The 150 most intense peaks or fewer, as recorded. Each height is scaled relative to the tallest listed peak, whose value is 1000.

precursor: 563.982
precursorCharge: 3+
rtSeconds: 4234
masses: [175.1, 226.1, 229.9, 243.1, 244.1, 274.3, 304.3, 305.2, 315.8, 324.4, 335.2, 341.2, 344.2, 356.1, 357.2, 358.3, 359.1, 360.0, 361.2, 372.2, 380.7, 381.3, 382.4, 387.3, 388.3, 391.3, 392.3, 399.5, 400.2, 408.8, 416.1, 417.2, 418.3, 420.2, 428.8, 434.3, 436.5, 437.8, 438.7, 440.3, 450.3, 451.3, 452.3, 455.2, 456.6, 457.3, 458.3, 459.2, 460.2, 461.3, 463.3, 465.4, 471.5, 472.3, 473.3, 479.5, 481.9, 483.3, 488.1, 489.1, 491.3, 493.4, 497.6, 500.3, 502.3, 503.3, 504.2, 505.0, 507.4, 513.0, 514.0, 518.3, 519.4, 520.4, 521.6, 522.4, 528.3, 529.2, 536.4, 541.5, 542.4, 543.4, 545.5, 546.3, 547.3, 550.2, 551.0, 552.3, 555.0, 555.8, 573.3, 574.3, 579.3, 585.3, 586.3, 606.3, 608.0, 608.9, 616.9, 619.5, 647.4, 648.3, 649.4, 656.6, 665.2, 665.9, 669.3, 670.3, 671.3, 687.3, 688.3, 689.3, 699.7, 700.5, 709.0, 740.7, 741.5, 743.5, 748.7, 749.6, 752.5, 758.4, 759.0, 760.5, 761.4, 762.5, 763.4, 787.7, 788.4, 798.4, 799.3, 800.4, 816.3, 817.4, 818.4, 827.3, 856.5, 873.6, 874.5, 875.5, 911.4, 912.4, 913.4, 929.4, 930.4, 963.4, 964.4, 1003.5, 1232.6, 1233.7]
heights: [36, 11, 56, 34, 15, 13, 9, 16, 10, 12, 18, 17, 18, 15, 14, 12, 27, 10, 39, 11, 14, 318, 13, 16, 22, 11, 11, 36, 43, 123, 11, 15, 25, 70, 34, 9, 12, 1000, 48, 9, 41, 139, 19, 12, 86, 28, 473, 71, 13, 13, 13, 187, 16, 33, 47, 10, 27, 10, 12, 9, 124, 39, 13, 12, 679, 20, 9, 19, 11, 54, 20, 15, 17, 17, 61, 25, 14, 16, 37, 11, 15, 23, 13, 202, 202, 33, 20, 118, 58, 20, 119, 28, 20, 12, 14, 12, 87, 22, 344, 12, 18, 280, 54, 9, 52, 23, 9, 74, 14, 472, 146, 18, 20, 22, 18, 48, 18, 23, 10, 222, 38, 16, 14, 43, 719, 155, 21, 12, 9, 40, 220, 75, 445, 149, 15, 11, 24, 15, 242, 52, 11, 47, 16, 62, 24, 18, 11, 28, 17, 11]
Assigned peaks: y1 +R = 175.1 | y3 +SV = 361.2 | y4 +P = 458.3 | y5 +D = 573.3 | y6 +N = 687.3 | y7 +E = 816.3 | y7²⁺ = 408.8 | y8 +L = 929.4 | y8²⁺ = 465.4 | b1 +[TMTpro]-L = 418.3 | b3 +TE = 648.3 | b4 +L = 761.4 | b4²⁺ = 381.3 | b5 +L = 874.5 | b5²⁺ = 437.8 | b6 +E = 1003.5 | b6²⁺ = 502.3 | b8²⁺ +ND = 616.9 | y6-NH3 = 670.3 | y7-H2O = 798.4 | y7-NH3 = 799.3 | y8-NH3 = 912.4 | b4-H2O = 743.5 | b5-H2O = 856.5 | b8-H2O²⁺ = 608.0 | b11-H2O²⁺ = 749.6 | a2 = 491.3 | y8-NH3²⁺ or y8-H2O²⁺ = 456.6 | y4 iso1 = 459.2 | y5 iso1 = 574.3 | b3 iso1 = 649.4 | y6-NH3 iso1 = 671.3 | y6 iso1 = 688.3 | b4 iso1 = 762.5 | y7-NH3 iso1 = 800.4 | y7 iso1 = 817.4 | b5 iso1 = 875.5 | y8-NH3 iso1 = 913.4 | y8 iso1 = 930.4
Assignment: [TMTpro]-LTELLENDPSVR
Chance of being right: 0.99
PTMs: a TMTpro tag on the N-terminus; Calculated mass: 1688.9270 Da; Intensity explained: 72%; Protein match: Proton-coupled zinc antiporter SLC30A9, mitochondrial (SLC30A9, Q6PML9); Protein positions: 462-473

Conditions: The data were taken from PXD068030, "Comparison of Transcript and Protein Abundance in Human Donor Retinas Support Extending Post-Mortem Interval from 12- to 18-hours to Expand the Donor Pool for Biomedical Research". The biological material was derived from Homo sapiens. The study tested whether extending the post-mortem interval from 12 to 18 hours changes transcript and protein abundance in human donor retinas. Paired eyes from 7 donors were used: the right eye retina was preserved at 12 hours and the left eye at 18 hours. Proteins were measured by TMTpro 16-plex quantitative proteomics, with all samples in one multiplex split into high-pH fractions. The digesting enzyme was trypsin. The measurements used Orbitrap Eclipse as the mass spectrometer and CID for fragmentation. The fragment scans are low resolution (about ±0.5 m/z).